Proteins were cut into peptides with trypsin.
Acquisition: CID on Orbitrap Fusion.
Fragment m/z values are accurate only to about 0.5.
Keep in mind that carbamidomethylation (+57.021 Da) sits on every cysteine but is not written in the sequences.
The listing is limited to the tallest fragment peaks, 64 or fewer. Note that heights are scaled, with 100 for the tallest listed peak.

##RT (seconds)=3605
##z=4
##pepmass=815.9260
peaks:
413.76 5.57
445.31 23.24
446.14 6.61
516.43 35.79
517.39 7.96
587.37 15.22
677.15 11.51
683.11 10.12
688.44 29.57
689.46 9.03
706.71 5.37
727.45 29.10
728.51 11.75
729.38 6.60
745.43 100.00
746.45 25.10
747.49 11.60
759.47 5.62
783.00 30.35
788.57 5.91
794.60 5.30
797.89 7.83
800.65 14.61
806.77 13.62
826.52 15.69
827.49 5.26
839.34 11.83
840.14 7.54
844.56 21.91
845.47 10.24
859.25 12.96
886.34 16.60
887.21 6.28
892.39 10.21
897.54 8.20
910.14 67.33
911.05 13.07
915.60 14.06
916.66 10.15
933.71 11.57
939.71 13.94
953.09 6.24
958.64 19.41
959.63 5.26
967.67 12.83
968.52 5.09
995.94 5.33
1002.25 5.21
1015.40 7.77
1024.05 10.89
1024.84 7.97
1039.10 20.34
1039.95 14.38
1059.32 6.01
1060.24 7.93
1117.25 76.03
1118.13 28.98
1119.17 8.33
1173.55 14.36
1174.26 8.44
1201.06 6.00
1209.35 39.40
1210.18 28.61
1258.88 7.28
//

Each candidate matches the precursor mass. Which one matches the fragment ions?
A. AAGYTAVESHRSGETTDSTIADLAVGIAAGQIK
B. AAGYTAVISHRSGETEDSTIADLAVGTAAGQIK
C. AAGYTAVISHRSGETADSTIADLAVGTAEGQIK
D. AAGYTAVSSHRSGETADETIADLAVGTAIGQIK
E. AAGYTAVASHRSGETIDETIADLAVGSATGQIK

Which one? B, AAGYTAVISHRSGETEDSTIADLAVGTAAGQIK. The number of matched b and y ions is 12 for A, 26 for B, 11 for C, 9 for D and 9 for E.

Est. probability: 99%
Peaks accounted for: 745.43 -> y8; 1117.25 -> b22^2+; 1209.35 -> b24^2+; 516.43 -> y5; 783.00 -> b23^3+; 688.44 -> y7; 727.45 -> y8-18; 746.45 -> y8 iso1; 445.31 -> y4; 844.56 -> y9; 1039.10 -> b32^3+; 958.64 -> b19-18^2+ or b30^3+; 826.52 -> y9-18; 587.37 -> y6; 1173.55 -> b23^2+; 915.60 -> y10; 939.71 -> b29^3+; 967.67 -> b19^2+; 728.51 -> y8-18 iso1; 1024.05 -> y21^2+ or b20^2+; 845.47 -> y9 iso1; 892.39 -> b27^3+; 916.66 -> y10 iso1; 689.46 -> y7 iso1; 897.54 -> y10-18; 517.39 -> y5 iso1; 1258.88 -> b25^2+; 446.14 -> y4 iso1